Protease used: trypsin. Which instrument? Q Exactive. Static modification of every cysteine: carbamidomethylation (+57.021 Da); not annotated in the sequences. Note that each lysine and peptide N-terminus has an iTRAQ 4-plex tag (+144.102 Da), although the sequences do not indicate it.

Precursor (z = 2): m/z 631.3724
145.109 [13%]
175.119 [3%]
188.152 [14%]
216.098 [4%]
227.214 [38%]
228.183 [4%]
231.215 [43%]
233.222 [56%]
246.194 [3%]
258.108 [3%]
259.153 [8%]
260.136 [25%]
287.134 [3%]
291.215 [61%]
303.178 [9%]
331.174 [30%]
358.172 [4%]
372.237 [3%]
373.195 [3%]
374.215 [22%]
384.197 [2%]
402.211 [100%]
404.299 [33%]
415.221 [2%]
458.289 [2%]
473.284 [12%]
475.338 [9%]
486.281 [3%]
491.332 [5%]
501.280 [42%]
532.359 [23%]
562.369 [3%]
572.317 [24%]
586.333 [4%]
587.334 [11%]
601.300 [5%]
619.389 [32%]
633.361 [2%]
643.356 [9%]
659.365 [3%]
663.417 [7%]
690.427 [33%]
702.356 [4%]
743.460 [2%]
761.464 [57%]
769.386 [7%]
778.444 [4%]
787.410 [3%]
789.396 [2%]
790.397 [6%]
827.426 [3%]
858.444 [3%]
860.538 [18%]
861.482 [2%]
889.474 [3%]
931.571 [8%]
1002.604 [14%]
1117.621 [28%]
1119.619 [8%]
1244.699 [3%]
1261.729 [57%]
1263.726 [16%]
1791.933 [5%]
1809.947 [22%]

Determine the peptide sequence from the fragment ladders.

The neutral mass calculated from the precursor m/z 631.3724 and charge 2+ is 1260.730 Da.

In the y series, reading runs from the C-terminus and begins at water plus a proton (19.018):
y1 291.215: +272.197 = K(+144.10)
y2 404.299: +113.084 = L/I
y3 475.338: +71.039 = A
y4 532.359: +57.021 = G
y5 619.389: +87.030 = S
y6 690.427: +71.038 = A
y7 761.464: +71.037 = A
y8 860.538: +99.074 = V
y9 931.571: +71.033 = A
y10 1002.604: +71.033 = A
Delta mass, final y ion to intact peptide (MH+): 259.13 = D with the terminal +144.10

b ladder, starting at 1.007 for a proton, read from the N-terminus:
b1 260.136: +259.129 = D with the terminal +144.10
b2 331.174: +71.038 = A
b3 402.211: +71.037 = A
b4 501.280: +99.069 = V
b5 572.317: +71.037 = A
b6 643.356: +71.039 = A
b8 787.410: +144.054 = possibly G + S (order not shown)
b9 858.444: +71.034 = A
Step from the final b ion to the whole peptide (MH+ - H2O): 385.28 = possibly K(+144.10) + L/I (order not shown)

Assigned peptide DAAVAASGALK, theoretical mass 1260.728 Da. The mass differences alone cannot distinguish L from I.

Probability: 99%
Peaks accounted for:
cleaved tag	145.109
internal ASG	216.098
b1	260.136
internal AASG	287.134
y1	291.215
a2	303.178
b2	331.174
a3	374.215
b3-H2O	384.197
b3	402.211
y2	404.299
a4	473.284
y3	475.338
b4	501.280
y4	532.359
b5	572.317
y5	619.389
b6	643.356
y6	690.427
y7-H2O	743.460
y7	761.464
b8	787.410
b9	858.444
y8	860.538
y9	931.571
y10	1002.604
p	1261.729
Probable second peptide in the scan: NNLDTASLK (2+), giving b2 373.195, b3 486.281, y3 491.332, y4 562.369, y5 663.417, b5 702.356, y6 778.444